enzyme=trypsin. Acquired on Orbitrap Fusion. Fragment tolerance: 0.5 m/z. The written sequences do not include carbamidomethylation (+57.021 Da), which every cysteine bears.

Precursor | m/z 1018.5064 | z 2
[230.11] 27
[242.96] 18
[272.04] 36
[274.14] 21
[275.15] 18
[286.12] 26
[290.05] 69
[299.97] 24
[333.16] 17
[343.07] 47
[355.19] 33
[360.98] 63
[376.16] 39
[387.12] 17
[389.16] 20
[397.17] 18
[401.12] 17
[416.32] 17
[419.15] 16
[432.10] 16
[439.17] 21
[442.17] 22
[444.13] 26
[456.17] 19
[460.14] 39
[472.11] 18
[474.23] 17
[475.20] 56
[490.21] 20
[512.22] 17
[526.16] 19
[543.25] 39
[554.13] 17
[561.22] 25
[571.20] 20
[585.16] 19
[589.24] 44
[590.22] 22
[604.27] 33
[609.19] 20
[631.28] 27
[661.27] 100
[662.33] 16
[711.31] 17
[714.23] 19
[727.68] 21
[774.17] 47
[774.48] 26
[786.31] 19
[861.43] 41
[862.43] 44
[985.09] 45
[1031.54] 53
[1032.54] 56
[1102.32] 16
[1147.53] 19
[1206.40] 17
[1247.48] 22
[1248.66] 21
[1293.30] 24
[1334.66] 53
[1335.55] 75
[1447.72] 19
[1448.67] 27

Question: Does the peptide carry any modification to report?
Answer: No, none.

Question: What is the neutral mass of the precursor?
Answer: 2034.998 Da [(m/z − 1.00728) × 2].

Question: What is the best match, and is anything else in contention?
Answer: SSDAVEISTDGLSIGEVTQK - 99%

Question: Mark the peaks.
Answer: 661.27 -> y6, 290.05 -> b3, 360.98 -> b4, 475.20 -> y4, 1334.66 -> y13, 1031.54 -> y10, 343.07 -> b4-H2O, 589.24 -> b6, 861.43 -> y8, 460.14 -> b5, 376.16 -> y3, 272.04 -> b3-H2O, 604.27 -> y5, 774.48 -> y7, 561.22 -> a6, 442.17 -> b5-H2O, 1247.48 -> y12, 590.22 -> b6 isotope, 571.20 -> b6-H2O, 1147.53 -> a12, 1447.72 -> y14, 275.15 -> y2, 333.16 -> a4, 432.10 -> a5, 662.33 -> y6 isotope

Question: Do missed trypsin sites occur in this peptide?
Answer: Missed sites: 0.

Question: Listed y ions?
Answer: y2, y3, y4, y5, y6, y7, y8, y10, y12, y13 and y14.